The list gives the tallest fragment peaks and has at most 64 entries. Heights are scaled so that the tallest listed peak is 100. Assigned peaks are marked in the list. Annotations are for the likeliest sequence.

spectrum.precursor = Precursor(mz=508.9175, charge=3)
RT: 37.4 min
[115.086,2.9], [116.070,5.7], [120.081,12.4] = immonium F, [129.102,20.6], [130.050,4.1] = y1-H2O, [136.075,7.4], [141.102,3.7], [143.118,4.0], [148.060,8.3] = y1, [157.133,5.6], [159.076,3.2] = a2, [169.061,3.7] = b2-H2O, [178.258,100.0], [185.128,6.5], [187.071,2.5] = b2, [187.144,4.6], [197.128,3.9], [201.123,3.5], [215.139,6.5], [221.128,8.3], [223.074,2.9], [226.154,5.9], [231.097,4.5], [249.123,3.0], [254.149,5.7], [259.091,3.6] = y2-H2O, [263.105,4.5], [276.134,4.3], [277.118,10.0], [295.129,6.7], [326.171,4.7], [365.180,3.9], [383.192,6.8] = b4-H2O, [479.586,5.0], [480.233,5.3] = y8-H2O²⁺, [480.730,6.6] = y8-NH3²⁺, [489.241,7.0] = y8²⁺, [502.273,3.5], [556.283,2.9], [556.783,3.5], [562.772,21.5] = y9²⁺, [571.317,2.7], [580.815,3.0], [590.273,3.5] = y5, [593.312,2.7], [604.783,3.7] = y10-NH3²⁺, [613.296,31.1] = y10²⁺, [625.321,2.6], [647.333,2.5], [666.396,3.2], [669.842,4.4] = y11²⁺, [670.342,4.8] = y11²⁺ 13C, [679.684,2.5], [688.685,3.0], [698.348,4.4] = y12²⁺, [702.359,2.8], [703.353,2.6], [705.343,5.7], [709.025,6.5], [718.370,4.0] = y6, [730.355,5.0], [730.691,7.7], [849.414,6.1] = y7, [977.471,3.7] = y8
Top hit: EGLTFQMKKNAEE
Certainty: 0.99
Mods: none; Formula: C65H105N17O23S; Precursor error: +1.1 ppm; Intensity explained: 33%; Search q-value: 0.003; Observed mass: 1523.731 Da; Residues whose order the peaks leave open: K9-E12

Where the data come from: The sample was obtained from Homo sapiens. The sample: material: brain tumor tissue; clinical group: medulloblastoma; extract: HLA class II immunoprecipitation (Tü39 and L243). No protease step here; the peptides were measured undigested. Peptides were fragmented with HCD and the spectra were recorded on Orbitrap Fusion Lumos.